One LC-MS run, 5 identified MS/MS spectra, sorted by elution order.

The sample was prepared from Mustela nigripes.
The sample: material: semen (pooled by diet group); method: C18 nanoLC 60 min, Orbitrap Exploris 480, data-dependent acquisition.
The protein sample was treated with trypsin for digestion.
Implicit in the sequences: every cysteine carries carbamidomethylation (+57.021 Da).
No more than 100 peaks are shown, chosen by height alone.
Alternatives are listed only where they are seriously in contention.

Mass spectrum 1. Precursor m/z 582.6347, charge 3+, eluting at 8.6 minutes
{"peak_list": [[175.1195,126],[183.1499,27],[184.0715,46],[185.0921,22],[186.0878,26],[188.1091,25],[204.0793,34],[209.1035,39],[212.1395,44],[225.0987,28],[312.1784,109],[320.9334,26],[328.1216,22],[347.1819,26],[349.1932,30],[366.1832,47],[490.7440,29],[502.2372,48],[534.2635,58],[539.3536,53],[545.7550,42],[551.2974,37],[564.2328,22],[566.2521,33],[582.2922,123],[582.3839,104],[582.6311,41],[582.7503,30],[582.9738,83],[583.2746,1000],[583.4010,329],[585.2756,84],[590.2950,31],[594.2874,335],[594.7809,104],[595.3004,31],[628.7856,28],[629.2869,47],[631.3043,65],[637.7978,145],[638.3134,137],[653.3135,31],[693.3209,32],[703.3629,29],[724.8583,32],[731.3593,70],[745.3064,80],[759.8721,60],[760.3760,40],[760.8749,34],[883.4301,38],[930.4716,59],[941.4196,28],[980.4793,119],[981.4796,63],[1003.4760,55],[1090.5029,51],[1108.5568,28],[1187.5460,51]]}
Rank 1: KVAHSDKPGSTSAASFR, probability 0.90
Precursor error: -1.9 ppm; Cleavages seen: 5 of 16; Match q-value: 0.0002; Protein: Vesicle-associated membrane protein-associated protein A (VAPA, A0A8U0SQX3); Protein positions: 250-266; Measured neutral mass: 1744.882 Da
Peak annotations: 175.1195 [y1], 551.2974 [y5], 883.4301 [y9], 980.4793 [y10], 490.7440 [y10(2+)], 759.8721 [y15(2+)], 534.2635 [y5-NH3], 760.3760 [y15(2+) iso1], 760.8749 [y15(2+) iso2], 981.4796 [y10 iso1]

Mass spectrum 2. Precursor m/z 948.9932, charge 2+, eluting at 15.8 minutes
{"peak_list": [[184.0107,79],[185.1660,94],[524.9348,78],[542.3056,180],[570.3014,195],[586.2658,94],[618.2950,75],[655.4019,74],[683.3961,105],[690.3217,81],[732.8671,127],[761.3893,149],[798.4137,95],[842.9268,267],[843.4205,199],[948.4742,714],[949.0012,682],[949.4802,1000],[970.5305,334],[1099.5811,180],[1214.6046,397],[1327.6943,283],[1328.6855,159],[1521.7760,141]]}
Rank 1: IVYGHLDEPAKQEIER, probability 0.90
Precursor error: -1.2 ppm; Cleavages seen: 7 of 15; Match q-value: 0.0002; Protein: Aconitate hydratase, mitochondrial (ACO2, M3YY82); Protein positions: 69-84; Measured neutral mass: 1895.972 Da
Peak annotations: 970.5305 [y8], 1099.5811 [y9], 1214.6046 [y10], 1327.6943 [y11], 732.8671 [y12(2+)], 1521.7760 [y13], 761.3893 [y13(2+)], 842.9268 [y14(2+)], 570.3014 [b5], 683.3961 [b6], 798.4137 [b7], 185.1660 [a2], 949.0012 [p(2+)]

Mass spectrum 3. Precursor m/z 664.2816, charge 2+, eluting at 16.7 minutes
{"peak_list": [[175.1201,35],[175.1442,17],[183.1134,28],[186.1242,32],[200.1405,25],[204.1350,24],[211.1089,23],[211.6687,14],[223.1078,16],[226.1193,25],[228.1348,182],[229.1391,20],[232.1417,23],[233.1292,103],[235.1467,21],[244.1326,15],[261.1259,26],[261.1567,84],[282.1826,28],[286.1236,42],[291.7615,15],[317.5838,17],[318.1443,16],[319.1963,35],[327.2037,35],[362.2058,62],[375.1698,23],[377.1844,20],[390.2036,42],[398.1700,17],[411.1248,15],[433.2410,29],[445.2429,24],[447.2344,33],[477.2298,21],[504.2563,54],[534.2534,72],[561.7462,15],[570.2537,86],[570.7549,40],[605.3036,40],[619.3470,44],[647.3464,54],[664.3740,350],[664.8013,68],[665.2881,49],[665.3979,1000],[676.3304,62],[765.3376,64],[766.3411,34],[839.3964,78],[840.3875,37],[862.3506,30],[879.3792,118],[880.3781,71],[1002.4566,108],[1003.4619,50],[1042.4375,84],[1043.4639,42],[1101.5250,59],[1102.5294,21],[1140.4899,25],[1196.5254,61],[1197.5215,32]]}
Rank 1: MGPYNCTGWNK, probability 0.99
Precursor error: +0.1 ppm; Cleavages seen: 9 of 10; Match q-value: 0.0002; Measured neutral mass: 1326.549 Da
Peak annotations: 261.1567 [y2], 447.2344 [y3], 504.2563 [y4], 605.3036 [y5], 765.3376 [y6], 879.3792 [y7], 1042.4375 [y8], 570.2537 [y9(2+)], 1196.5254 [y10], 286.1236 [b3], 244.1326 [y2-NH3], 862.3506 [y7-NH3], 561.7462 [y9-NH3(2+)], 318.1443 [internal-GPY], 375.1698 [internal-PYN], 570.7549 [y9(2+) iso1], 766.3411 [y6 iso1], 880.3781 [y7 iso1], 1197.5215 [y10 iso1]
Probable co-eluting peptide: INVYYNEATGGK/2 at m/z 664.83, with 204.1350 [y2], 228.1348 [b2], 327.2037 [b3], 362.2058 [y4], 433.2410 [y5], 676.3304 [y7], 839.3964 [y8], 1002.4566 [y9], 1101.5250 [y10]

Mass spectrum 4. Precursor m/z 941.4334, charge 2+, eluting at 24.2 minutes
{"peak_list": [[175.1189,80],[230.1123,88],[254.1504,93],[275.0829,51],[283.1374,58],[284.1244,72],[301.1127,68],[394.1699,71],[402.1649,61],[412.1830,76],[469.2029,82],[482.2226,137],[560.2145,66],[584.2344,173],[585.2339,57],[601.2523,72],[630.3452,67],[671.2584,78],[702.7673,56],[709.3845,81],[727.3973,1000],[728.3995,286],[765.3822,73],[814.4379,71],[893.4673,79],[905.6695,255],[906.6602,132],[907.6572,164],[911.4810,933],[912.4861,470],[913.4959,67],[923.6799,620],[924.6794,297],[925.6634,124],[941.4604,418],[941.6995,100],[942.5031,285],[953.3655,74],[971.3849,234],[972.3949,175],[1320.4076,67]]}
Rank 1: [Gln->pyro-Glu]-QATQGDCNIPSPPATDVK, probability 0.90
Precursor error: -2.8 ppm; Cleavages seen: 8 of 17; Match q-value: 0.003; Protein: Diazepam-binding inhibitor-like 5 (M3Z713); Protein positions: 34-51; Measured neutral mass: 1880.852 Da
Peak annotations: 630.3452 [y6], 727.3973 [y7], 814.4379 [y8], 911.4810 [y9], 284.1244 [b3], 412.1830 [b4], 469.2029 [b5], 584.2344 [b6], 971.3849 [b9], 709.3845 [y7-H2O], 893.4673 [y9-H2O], 394.1699 [b4-H2O], 230.1123 [internal-TQ], 275.0829 [internal-CN], 301.1127 [internal-QGD], 402.1649 [internal-TQGD], 482.2226 [internal-PPATD], 585.2339 [b6 iso1], 728.3995 [y7 iso1], 912.4861 [y9 iso1], 913.4959 [y9 iso2], 972.3949 [b9 iso1]

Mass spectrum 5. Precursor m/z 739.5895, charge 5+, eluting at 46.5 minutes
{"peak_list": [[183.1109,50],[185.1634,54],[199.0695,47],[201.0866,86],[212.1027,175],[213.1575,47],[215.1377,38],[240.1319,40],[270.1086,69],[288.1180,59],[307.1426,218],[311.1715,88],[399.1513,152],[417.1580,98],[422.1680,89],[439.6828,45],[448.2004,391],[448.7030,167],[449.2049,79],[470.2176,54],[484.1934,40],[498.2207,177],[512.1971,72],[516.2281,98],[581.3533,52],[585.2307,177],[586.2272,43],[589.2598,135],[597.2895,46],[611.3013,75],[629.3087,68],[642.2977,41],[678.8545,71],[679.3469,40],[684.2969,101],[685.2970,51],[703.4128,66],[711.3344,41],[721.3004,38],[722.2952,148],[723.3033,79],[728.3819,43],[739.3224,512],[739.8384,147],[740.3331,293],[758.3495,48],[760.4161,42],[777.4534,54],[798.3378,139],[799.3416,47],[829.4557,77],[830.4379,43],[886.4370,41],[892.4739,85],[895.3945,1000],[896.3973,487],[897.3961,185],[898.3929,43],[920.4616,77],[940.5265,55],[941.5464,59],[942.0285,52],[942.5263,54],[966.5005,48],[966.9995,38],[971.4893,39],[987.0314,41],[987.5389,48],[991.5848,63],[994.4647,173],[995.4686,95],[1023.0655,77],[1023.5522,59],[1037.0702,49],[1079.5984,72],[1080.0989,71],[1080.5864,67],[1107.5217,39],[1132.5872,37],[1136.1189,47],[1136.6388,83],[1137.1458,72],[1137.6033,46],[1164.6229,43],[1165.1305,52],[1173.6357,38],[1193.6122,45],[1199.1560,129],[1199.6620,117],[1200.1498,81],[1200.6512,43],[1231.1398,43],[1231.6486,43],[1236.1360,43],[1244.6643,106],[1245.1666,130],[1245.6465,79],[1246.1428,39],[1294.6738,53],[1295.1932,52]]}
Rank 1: ESAEVIEKPPIYVLPEHILLGCVIVPNVYDCK, probability 0.99
Precursor error: -2.3 ppm; Cleavages seen: 22 of 31; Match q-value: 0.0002; Protein: WAP domain-containing protein (M3Z1Q0); Protein positions: 9-40; Measured neutral mass: 3692.911 Da
Peak annotations: 307.1426 [y2], 422.1680 [y3], 585.2307 [y4], 684.2969 [y5], 798.3378 [y6], 895.3945 [y7], 448.2004 [y7(2+)], 994.4647 [y8], 1107.5217 [y9], 288.1180 [b3], 417.1580 [b4], 516.2281 [b5], 629.3087 [b6], 758.3495 [b7], 886.4370 [b8], 1193.6122 [b11], 678.8545 [b12(2+)], 728.3819 [b13(2+)], 966.5005 [b17(2+)], 1079.5984 [b19(2+)], 1136.1189 [b20(2+)], 1164.6229 [b21(2+)], 1244.6643 [b22(2+)], 439.6828 [y7-NH3(2+)], 199.0695 [b2-H2O], 270.1086 [b3-H2O], 399.1513 [b4-H2O], 498.2207 [b5-H2O], 611.3013 [b6-H2O], 1236.1360 [b22-NH3(2+)], 185.1634 [internal-VI-CO], 201.0866 [internal-AE], 212.1027 [internal-PN], 213.1575 [internal-VI], 311.1715 [internal-VPN], 589.2598 [internal-PNVYD], 703.4128 [internal-PEHILL], 448.7030 [y7(2+) iso1], 449.2049 [y7(2+) iso2], 685.2970 [y5 iso1], 799.3416 [y6 iso1], 896.3973 [y7 iso1], 897.3961 [y7 iso2], 898.3929 [y7 iso3], 966.9995 [b17(2+) iso1], 995.4686 [y8 iso1], 1080.0989 [b19(2+) iso1], 1165.1305 [b21(2+) iso1], 1245.1666 [b22(2+) iso1]